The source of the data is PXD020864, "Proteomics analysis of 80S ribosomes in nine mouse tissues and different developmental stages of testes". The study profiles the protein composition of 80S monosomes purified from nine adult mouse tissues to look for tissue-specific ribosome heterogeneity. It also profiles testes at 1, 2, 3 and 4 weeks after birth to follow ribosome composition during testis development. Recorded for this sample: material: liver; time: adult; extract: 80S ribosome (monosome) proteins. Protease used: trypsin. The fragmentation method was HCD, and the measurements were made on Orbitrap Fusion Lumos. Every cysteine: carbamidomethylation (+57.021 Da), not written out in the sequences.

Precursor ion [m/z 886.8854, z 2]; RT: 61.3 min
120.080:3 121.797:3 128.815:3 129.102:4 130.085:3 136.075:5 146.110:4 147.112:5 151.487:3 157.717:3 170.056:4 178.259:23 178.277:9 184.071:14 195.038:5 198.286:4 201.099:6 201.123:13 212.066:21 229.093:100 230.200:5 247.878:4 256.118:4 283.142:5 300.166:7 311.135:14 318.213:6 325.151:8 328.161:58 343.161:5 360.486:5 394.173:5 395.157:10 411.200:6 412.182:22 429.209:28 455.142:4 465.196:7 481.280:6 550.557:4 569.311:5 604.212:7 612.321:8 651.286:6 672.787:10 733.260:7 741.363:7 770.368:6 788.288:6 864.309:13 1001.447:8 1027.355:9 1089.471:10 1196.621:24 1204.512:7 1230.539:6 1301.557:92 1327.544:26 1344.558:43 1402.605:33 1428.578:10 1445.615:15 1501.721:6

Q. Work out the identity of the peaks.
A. 147.112 is y1, 318.213 is y2, 481.280 is y3, 612.321 is y4, 741.363 is y5, 1001.447 is y7, 1344.558 is y10, 672.787 is y10++, 1445.615 is y11, 229.093 is b2, 328.161 is b3, 429.209 is b4, 129.102 is y1-H2O, 130.085 is y1-NH3, 1327.544 is y10-NH3, 1428.578 is y11-NH3, 212.066 is b2-NH3, 311.135 is b3-NH3, 411.200 is b4-H2O, 412.182 is b4-NH3, 201.099 is a2, 300.166 is a3, 201.123 is internal VT, 604.212 is internal PDMME, 136.075 is immonium Y

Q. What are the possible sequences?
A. NNVTPDMMEEMYK[+43.0058]K
Confidence: very likely, 90%